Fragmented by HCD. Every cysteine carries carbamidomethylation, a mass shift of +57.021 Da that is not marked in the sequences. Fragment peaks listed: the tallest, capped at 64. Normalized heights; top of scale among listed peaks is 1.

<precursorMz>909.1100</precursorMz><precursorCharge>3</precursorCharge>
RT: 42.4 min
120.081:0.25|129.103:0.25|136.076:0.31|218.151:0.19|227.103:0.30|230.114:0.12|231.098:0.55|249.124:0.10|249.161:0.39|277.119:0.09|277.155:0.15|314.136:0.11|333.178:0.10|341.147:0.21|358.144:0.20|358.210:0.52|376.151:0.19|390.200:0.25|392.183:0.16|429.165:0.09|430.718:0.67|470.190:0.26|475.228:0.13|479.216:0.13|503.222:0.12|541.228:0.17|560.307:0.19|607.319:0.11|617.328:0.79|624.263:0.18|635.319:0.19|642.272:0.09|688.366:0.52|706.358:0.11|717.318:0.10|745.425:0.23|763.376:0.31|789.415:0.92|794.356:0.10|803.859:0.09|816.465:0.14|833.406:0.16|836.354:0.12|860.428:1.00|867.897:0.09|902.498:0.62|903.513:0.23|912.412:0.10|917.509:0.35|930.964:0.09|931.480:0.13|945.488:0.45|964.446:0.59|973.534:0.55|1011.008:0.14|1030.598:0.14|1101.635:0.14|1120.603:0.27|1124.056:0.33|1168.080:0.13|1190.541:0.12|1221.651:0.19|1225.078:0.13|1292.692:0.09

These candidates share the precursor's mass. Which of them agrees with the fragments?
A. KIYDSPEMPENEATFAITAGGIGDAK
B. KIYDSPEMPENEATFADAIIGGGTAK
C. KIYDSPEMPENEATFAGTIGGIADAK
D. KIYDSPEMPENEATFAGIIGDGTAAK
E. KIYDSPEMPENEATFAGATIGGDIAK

Choose A, KIYDSPEMPENEATFAITAGGIGDAK. Matched b and y fragment ions: 17 for A, 12 for B, 13 for C, 12 for D and 13 for E.

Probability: 0.99
Peaks accounted for: 120.081 imm. F | 129.103 y1-H2O | 136.076 imm. Y | 218.151 y2 | 227.103 int PE | 230.114 int TAG | 249.124 int TF | 249.161 int IY-CO | 277.155 int IY | 314.136 int SPE | 333.178 y3 | 341.147 int PEN | 358.144 int PEM | 390.200 y4 | 392.183 int IYD | 429.165 int DSPE | 470.190 int PENE | 479.216 int IYDS | 541.228 int PENEA | 560.307 y6 | 617.328 y7 | 642.272 int PENEAT | 688.366 y8 | 717.318 b12++ | 789.415 y9 | 794.356 b14-H2O++ | 833.406 b7 | 867.897 b15-H2O++ | 902.498 y10 | 912.412 b16++ | 964.446 b8 | 973.534 y11 | 1120.603 y12 | 1190.541 b10 | 1221.651 y13 | 1292.692 y14